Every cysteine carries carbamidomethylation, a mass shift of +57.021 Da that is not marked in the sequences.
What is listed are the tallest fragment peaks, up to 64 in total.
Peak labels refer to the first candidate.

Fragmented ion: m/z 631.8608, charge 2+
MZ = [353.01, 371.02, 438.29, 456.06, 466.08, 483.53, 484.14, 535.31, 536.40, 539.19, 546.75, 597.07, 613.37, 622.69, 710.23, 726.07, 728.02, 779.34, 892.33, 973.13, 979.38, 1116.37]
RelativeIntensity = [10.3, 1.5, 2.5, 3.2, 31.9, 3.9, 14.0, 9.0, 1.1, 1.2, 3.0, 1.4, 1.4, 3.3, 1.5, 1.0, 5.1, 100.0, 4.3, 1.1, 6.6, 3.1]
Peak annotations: [(535.31, "y4"), (779.34, "y6 +PF"), (892.33, "y7 +I"), (979.38, "y8 +S"), (546.75, "y9^2 +L"), (484.14, "b5"), (1116.37, "b10"), (353.01, "b4-H2O"), (466.08, "b5-H2O"), (710.23, "b7-H2O"), (456.06, "a5"), (622.69, "prec-H2O^2"), (536.40, "y4 M+1")]
Assignment: GILSIPFPYQK, probability 0.99
Mods: none; Formula: C62H95N13O15; Mass error: -0.0 ppm; Backbone bonds with an ion: 6 of 10; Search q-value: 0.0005; Protein: Mitochondrial outer membrane protein porin 2 (VDAC2, Q6L5I5); Location: 98-108; Precursor neutral mass: 1261.707 Da; Order not shown by the fragments: G1-I2, P6-F7, P8-Q10

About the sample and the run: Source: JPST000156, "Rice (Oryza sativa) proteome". Material from Oryza sativa was analysed. Conditions of this sample: material: undifferentiated cultured cells; extract: tryptic digest; fraction: SCX fraction 2. The protease here was trypsin. Recorded on LTQ Orbitrap. Fragment tolerance: 0.5 m/z.